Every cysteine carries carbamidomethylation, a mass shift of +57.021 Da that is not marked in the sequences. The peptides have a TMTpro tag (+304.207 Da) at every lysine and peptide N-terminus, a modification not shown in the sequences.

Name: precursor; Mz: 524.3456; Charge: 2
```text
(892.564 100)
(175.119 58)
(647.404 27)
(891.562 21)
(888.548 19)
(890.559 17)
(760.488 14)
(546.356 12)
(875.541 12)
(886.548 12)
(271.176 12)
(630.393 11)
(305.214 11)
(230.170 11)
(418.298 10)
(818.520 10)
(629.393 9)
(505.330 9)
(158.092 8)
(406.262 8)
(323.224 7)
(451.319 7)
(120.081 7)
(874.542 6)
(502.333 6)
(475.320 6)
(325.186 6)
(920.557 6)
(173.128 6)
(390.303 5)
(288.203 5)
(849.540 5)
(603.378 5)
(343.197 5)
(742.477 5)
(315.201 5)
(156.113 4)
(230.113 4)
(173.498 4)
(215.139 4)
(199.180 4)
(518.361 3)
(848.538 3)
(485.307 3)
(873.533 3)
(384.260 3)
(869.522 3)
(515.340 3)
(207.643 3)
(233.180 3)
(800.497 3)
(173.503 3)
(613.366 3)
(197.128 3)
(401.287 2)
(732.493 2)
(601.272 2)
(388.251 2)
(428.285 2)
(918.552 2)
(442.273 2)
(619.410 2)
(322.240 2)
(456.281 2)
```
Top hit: LGATLLR
Confidence: likely, 75%
Other candidates: IGATILR (unlikely, 20%)
Observed mass: 1046.677 Da
Fragment matches (first sequence):
175.119 → y1
288.203 → y2
401.287 → y3
502.333 → y4
630.393 → y6
418.298 → b1
475.320 → b2
546.356 → b3
647.404 → b4
760.488 → b5
158.092 → y1-NH3
271.176 → y2-NH3
384.260 → y3-NH3
485.307 → y4-NH3
613.366 → y6-NH3
629.393 → b4-H2O
742.477 → b5-H2O
390.303 → a1
518.361 → a3
619.410 → a4
732.493 → a5
515.340 → prec-H2O++
230.113 → int. GAT
343.197 → int. GATL
305.214 → whole tag

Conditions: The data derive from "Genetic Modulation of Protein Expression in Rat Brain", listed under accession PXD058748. Species sampled: Rattus norvegicus. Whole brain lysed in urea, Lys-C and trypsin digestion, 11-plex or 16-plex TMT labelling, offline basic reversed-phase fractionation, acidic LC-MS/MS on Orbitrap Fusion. The protein sample was treated with trypsin for digestion. The fragmentation method was HCD, and the measurements were made on Orbitrap Fusion.